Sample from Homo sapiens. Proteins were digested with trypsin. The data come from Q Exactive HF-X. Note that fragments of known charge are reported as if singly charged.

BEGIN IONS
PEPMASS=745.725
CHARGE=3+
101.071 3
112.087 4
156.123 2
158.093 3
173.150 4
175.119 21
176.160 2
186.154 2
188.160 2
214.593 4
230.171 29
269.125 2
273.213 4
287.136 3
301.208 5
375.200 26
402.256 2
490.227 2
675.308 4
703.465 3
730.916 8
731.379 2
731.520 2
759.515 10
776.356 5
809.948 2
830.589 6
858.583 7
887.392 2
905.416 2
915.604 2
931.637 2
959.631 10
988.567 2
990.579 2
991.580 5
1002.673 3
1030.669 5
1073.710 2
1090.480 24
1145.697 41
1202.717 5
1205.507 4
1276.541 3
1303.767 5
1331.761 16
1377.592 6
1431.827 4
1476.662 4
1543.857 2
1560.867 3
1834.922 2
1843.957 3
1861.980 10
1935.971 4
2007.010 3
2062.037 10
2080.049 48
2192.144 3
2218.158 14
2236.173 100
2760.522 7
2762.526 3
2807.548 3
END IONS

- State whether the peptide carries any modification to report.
  Yes, list a TMT 6/10/11-plex tag on the N-terminus and a TMT 6/10/11-plex tag on K3.

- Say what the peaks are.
  1145.697,b7
230.171,whole tag
375.200,y3
1090.480,y10
175.119,y1
1331.761,b9
959.631,b5
759.515,b3
858.583,b4
830.589,a4
1377.592,y13
1303.767,a9
776.356,y7
301.208,b1
1202.717,b8
1030.669,b6
675.308,y6
1205.507,y11
112.087,imm(R-NH3)
273.213,a1
1476.662,y14
1276.541,y12
101.071,imm(Q)
158.093,y1-NH3
1843.957,b14-NH3
287.136,y2-NH3
1560.867,b11
1002.673,a6
402.256,b2
731.520,a3
490.227,y4
931.637,a5
887.392,y8-NH3

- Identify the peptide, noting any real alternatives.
  [TMT6plex]-ATK[TMT6plex]VTADGEQTGQDAER (prob. 99%)